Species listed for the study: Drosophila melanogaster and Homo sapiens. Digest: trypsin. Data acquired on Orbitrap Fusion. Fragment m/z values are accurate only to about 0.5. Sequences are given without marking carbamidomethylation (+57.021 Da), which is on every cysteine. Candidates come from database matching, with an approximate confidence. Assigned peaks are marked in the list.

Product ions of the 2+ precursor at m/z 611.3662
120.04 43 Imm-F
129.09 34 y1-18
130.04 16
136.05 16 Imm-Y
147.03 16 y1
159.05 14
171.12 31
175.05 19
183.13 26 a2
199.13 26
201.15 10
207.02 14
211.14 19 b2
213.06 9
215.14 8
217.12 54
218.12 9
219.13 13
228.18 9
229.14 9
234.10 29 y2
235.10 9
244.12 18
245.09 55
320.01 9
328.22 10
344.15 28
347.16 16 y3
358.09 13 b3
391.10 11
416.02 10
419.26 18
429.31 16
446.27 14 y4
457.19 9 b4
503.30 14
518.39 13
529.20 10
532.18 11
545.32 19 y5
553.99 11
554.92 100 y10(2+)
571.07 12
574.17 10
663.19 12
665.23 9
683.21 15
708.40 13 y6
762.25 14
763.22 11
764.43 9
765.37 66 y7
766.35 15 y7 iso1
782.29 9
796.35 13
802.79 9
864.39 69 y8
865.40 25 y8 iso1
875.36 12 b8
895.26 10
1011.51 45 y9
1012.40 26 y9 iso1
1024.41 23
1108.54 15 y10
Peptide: IPFVGYVVISK
Assignment confidence: 99%
Modified residues: none; Formula: C61H96N12O14; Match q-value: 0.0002; Species: Drosophila melanogaster; Residues the ladder does not order: none